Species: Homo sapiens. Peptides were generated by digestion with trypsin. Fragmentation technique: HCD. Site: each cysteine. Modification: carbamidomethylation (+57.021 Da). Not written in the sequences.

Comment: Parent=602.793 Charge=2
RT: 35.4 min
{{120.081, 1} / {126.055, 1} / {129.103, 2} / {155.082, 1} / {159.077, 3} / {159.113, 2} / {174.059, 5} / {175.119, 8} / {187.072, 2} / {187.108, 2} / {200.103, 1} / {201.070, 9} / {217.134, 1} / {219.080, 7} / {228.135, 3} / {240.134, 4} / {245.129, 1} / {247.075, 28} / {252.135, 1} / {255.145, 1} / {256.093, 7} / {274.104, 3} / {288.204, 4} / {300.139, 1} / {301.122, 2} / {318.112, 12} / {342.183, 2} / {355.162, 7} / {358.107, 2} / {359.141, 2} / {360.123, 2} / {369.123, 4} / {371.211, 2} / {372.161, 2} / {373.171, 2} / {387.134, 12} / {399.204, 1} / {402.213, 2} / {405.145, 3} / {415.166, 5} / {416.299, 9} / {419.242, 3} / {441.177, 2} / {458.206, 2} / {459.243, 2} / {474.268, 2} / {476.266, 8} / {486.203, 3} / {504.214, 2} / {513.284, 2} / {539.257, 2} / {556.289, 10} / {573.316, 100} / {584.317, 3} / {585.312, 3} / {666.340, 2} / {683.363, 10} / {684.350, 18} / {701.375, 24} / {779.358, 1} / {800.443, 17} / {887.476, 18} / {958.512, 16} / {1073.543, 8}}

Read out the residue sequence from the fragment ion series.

The precursor, m/z 602.793 with charge state 2+, has neutral mass 1203.571 Da.

y series, C-terminal residue first, counted from water plus a proton (19.018):
y1 175.119: +156.101 = R
y3 419.242: +244.123 = a gap that may be F + P, or L/I + M (this step gives no order)
y4 476.266: +57.024 = G
y5 573.316: +97.050 = P
y6 701.375: +128.059 = Q
y7 800.443: +99.068 = V
y8 887.476: +87.033 = S
y9 958.512: +71.036 = A
y10 1073.543: +115.031 = D
From the end of the y ladder to the whole peptide (MH+): 131.04 = M

b series, N-terminal residue first, counted from a proton (1.007):
b2 247.075: +246.068 = a gap that may be D + M (this step gives no order)
b3 318.112: +71.037 = A
b4 405.145: +87.033 = S
b5 504.214: +99.069 = V

Reading, N- to C-terminus: MDASVQPG(244.123 Da)R (unresolved stretches are given as masses).

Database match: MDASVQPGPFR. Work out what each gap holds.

- PF: calculated 244.121, observed 244.123
Total: 1203.571 Da calculated, 1203.571 Da from the precursor.

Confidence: 99%
What each peak is: 573.316 (y5); 247.075 (b2); 701.375 (y6); 887.476 (y8); 684.350 (y6-NH3); 800.443 (y7); 958.512 (y9); 318.112 (b3); 387.134 (b4-H2O); 556.289 (y5-NH3); 476.266 (y4); 1073.543 (y10); 175.119 (y1); 256.093 (int(DAS-H2O)); 219.080 (a2); 405.145 (b4); 228.135 (int(VQ)); 486.203 (b5-H2O); 419.242 (y3); 274.104 (int(DAS)); 159.077 (int(AS)); 402.213 (y3-NH3); 159.113 (int(SV-CO)); 373.171 (int(DASV)); 187.108 (int(SV)); 504.214 (b5); 187.072 (int(DA)); 217.134 (int(PF-CO)); 399.204 (int(PGPF)); 155.082 (int(PG)); 252.135 (int(PGP)); 245.129 (int(PF)); 120.081 (F immonium)